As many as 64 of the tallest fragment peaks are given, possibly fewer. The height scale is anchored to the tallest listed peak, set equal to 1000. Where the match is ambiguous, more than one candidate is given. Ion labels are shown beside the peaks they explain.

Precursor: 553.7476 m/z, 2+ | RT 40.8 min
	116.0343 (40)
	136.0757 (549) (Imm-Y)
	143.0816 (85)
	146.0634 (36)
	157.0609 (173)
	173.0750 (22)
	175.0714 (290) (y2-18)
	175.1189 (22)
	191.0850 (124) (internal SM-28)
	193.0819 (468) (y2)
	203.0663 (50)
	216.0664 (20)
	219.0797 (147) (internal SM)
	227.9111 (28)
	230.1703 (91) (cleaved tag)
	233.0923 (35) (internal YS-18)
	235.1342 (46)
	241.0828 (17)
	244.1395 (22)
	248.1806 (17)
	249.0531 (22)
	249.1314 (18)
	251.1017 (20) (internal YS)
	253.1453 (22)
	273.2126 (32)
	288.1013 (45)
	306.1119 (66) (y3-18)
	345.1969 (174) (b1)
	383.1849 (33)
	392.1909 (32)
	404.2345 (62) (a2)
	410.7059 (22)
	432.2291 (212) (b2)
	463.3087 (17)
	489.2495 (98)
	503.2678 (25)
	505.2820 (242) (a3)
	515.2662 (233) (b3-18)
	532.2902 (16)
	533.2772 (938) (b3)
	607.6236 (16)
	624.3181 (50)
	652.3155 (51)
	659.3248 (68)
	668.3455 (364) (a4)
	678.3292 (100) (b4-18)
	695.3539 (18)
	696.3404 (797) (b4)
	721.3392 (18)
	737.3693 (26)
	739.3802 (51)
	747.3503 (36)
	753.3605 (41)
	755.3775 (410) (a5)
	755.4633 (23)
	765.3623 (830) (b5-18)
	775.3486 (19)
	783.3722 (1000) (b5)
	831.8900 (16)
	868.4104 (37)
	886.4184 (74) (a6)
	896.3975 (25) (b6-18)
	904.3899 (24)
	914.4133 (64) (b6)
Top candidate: [+229.1629]-DSTYSMSS (confident, 99%)
Elemental formula: C42[13C]4H72N9[15N]O19S
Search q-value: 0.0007
Measured neutral mass: 1105.481 Da
Specificity: one end was not made by the enzyme

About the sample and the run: Material from Homo sapiens was analysed. The study asks how N-glycosylation and ER quality control factors limit plasma membrane trafficking of PMP22 and its Charcot-Marie-Tooth disease variants. Myc-tagged wild type, glycosylation-deficient N41Q and unstable L16P PMP22 were expressed in HEK293 cells and co-immunoprecipitated with anti-myc beads; interacting proteins were quantified by TMT 6-plex against mock (untagged) controls. Recorded for this sample: strain: HEK293; material: cell lysate; treatment: anti-myc co-immunoprecipitation (PMP22 bait); extract: anti-myc immunoprecipitate; method: TMT 6-plex, MudPIT LC-MS/MS. Digestion was done with trypsin. Fragmentation method: HCD.